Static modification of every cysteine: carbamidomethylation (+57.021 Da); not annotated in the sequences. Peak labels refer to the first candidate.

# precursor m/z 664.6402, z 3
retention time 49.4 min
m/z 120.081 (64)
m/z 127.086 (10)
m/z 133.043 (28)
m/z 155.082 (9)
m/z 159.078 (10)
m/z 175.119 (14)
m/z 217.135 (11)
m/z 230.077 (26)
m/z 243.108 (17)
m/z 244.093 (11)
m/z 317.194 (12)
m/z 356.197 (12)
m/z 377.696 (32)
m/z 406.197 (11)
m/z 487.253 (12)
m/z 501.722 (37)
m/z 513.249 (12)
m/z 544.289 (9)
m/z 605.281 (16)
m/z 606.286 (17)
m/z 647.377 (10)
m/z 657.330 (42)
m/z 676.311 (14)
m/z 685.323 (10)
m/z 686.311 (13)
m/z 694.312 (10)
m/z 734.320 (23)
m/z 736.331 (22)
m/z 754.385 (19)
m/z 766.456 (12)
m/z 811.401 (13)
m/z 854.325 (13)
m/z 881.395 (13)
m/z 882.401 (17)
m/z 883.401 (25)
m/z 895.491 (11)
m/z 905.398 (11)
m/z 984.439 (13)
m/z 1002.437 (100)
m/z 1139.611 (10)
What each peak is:
| m/z | ion |
|---|---|
| 120.081 | immonium F |
| 175.119 | y1 |
| 501.722 | y8++ |
| 513.249 | y4 |
| 676.311 | y5 |
| 905.398 | y7 |
| 984.439 | y8-H2O |
| 1002.437 | y8 |
Peptide matches:
1) FN[+0.9840]QMLNQIPNDYHSNR - 50%
2) FNQMLN[+0.9840]QIPNDYHSNR - 25%
Too few site-determining ions to place the modification firmly.

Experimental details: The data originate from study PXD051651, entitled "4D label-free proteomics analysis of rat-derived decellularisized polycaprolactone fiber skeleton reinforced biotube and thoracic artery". The specimen is from Rattus norvegicus. Sample details: material: decellularized polycaprolactone fiber reinforced biotube. Proteins were digested with trypsin. Mass spectrometer: Orbitrap Fusion. Fragmentation method: HCD.